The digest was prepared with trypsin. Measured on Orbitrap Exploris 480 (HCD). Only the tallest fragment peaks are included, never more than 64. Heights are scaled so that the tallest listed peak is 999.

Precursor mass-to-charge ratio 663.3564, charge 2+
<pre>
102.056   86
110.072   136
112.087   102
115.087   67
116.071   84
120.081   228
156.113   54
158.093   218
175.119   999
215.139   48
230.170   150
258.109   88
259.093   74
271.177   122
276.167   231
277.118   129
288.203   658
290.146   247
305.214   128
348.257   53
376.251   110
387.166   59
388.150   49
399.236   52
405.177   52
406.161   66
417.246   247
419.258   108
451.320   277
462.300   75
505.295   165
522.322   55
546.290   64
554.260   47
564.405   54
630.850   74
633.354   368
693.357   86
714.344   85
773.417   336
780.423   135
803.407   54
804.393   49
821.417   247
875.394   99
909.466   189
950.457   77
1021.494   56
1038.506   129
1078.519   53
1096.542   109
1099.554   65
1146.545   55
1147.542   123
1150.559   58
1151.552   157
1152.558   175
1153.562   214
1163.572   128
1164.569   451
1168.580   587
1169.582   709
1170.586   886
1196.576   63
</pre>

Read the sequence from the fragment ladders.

With a charge of 2+, the precursor at m/z 663.3564 amounts to 1324.698 Da as a neutral molecule.

y series, C-terminal residue first, counted from water plus a proton (19.018):
y1 175.119: +156.101 = R
y2 288.203: +113.084 = L/I
y3 417.246: +129.043 = E
y4 546.290: +129.044 = E
y5 693.357: +147.067 = F
y6 821.417: +128.060 = Q
y7 950.457: +129.040 = E
Intact peptide (MH+) less the final y ion: 375.25 = A with the terminal +304.21

In the b series, reading runs from the N-terminus and begins at a proton (1.007):
b1 376.251: +375.244 = A with the terminal +304.21
b2 505.295: +129.044 = E
b3 633.354: +128.059 = Q
b4 780.423: +147.069 = F
b5 909.466: +129.043 = E
b6 1038.506: +129.040 = E
Difference between MH+ less water and the last b ion: 269.19 = a gap that fits L/I + R (order open)

[+304.2071]-AEQFEELR is the matched peptide, and its calculated mass is 1324.695 Da. The steps do not tell L from I, so the letters chosen there are not shown by the ladders.

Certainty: 99%
Fragment annotation: y1 at 175.119; y2 at 288.203; y3 at 417.246; y4 at 546.290; y5 at 693.357; y6 at 821.417; y7 at 950.457; b1 at 376.251; b2 at 505.295; b3 at 633.354; b4 at 780.423; b5 at 909.466; b6 at 1038.506; y1-17 at 158.093; y2-17 at 271.177; y3-18 at 399.236; y6-18 at 803.407; y6-17 at 804.393; a1 at 348.257; EQF-18 internal at 387.166; FEE-18 internal at 388.150; EQF internal at 405.177; FEE internal at 406.161; imm. E at 102.056; imm. R-17 at 112.087; imm. F at 120.081; whole tag at 305.214